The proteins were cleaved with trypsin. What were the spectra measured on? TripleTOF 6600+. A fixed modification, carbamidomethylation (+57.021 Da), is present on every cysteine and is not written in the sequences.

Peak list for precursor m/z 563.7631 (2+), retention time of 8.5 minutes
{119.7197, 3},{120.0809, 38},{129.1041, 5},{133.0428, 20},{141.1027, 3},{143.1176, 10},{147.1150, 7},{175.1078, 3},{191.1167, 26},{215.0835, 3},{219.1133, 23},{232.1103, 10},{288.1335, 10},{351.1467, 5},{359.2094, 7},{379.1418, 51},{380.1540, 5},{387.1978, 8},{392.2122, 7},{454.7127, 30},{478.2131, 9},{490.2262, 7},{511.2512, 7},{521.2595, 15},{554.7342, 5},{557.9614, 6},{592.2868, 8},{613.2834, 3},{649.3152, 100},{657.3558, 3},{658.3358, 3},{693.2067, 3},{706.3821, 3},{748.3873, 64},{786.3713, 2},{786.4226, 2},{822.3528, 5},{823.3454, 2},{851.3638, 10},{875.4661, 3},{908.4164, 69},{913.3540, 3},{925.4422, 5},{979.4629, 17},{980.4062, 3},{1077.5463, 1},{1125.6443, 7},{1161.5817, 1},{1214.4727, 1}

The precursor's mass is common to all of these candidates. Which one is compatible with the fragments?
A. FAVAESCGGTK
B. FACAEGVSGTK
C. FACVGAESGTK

Option C, FACVGAESGTK.

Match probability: 0.99
Interpreted peaks: 147.12 [y1] | 392.21 [y4] | 521.26 [y5] | 592.29 [y6] | 649.32 [y7] | 748.39 [y8] | 908.42 [y9] | 454.71 [y9^2] | 979.46 [y10] | 490.23 [y10^2] | 219.11 [b2] | 379.14 [b3] | 478.21 [b4] | 822.35 [b8] | 980.41 [b10] | 129.10 [y1-H2O] | 288.13 [y6-NH3^2] | 191.12 [a2] | 351.15 [a3] | 120.08 [F immonium] | 133.04 [C(cam) immonium]